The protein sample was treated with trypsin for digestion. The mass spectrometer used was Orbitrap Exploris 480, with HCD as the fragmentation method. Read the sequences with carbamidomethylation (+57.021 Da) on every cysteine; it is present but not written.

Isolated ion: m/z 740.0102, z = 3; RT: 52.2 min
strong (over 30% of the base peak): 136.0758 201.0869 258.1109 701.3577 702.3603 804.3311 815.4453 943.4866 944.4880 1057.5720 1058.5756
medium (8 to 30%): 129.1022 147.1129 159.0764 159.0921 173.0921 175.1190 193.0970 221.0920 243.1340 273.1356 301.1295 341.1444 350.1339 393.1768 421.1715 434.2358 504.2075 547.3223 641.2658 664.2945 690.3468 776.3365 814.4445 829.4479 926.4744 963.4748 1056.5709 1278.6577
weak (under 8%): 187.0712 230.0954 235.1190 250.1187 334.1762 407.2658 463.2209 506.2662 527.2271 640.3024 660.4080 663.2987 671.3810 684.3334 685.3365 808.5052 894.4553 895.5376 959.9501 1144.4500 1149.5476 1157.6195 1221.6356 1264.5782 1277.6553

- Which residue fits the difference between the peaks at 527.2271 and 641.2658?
  The spacing of 114.0387 matches asparagine (N), whose residue mass is 114.0429.

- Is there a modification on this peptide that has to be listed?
  None.

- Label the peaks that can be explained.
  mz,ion
147.1129,y(1)
407.2658,y(3)
671.3810,y(5)
829.4479,y(7)
943.4866,y(8)
1056.5709,y(9)
1157.6195,y(10)
301.1295,b(2)
527.2271,b(4)
641.2658,b(5)
804.3311,b(6)
129.1022,y(1)-H2O
1144.4500,b(9)-H2O
273.1356,a(2)
776.3365,a(6)
341.1444,internal PEN
504.2075,internal YPEN
136.0758,Imm-Y

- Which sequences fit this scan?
  HYPENYPCTINSATYFLK, 99%
Probable second peptide in the scan: AEGYIEIPSNLDR [z=2] - y(1) 175.1190, b(2) 201.0869, b(3) 258.1109, b(4) 421.1715, b(6) 663.2987, y(6) 701.3577, y(7) 814.4445